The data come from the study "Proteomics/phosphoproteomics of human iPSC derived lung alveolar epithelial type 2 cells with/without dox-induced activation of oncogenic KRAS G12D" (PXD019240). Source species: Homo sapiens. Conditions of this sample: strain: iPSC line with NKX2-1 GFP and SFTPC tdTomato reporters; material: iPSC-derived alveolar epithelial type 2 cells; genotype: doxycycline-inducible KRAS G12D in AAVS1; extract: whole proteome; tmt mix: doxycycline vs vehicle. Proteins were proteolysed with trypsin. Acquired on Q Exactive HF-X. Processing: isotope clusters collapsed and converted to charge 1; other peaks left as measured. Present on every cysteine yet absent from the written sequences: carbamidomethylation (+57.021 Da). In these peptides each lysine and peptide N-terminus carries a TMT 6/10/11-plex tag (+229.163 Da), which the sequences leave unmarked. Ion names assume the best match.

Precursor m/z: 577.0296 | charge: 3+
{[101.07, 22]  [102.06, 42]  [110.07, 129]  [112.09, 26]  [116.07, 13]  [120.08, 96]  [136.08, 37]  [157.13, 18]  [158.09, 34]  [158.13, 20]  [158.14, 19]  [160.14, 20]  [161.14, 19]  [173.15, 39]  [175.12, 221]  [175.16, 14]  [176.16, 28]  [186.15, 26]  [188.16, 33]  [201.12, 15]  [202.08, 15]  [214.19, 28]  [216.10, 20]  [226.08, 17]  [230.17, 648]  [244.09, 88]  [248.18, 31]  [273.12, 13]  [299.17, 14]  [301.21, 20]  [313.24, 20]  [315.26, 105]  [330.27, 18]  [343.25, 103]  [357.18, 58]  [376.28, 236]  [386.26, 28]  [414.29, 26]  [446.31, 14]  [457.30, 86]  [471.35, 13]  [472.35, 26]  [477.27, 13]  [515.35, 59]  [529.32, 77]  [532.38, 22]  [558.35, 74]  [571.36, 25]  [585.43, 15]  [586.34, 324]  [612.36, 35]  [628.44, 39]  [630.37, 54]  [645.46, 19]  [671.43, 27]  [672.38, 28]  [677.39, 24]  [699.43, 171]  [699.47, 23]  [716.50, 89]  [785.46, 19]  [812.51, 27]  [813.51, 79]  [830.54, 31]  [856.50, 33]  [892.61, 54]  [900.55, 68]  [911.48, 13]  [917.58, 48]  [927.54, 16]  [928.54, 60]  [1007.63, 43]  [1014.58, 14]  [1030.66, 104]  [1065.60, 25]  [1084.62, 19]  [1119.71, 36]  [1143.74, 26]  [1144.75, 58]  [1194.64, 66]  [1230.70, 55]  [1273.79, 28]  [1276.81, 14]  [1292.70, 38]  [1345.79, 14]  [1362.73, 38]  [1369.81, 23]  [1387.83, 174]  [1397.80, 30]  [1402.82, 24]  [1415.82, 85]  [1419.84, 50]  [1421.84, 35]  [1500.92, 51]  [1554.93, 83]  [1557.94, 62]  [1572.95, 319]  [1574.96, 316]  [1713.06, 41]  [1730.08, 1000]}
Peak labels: {"102.06": "imm. E", "112.09": "imm. R-NH3", "158.09": "y1-NH3", "175.12": "y1", "230.17": "tag ion", "273.12": "internal SNA", "299.17": "internal NAL", "315.26": "a1", "343.25": "b1", "357.18": "internal NEI", "457.30": "b2", "515.35": "y2-NH3", "532.38": "y2", "558.35": "a3", "586.34": "b3", "628.44": "y3-NH3", "645.46": "y3", "671.43": "a4", "699.43": "b4", "699.47": "y4-NH3", "716.50": "y4", "812.51": "b5", "813.51": "y5-NH3", "830.54": "y5", "900.55": "y6-NH3", "917.58": "y6", "1030.66": "y7", "1084.62": "b8", "1143.74": "y8", "1369.81": "y10-NH3"}
Top candidate: INEILSNALKR
P(correct): 99%
Calculated monoisotopic mass: 1728.0663 Da
Matched intensity: 38%
Backbone bonds with an ion: 10 of 10
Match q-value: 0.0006
Taxon: Homo sapiens
Measured neutral mass: 1728.067 Da
Stretches of unproven order: none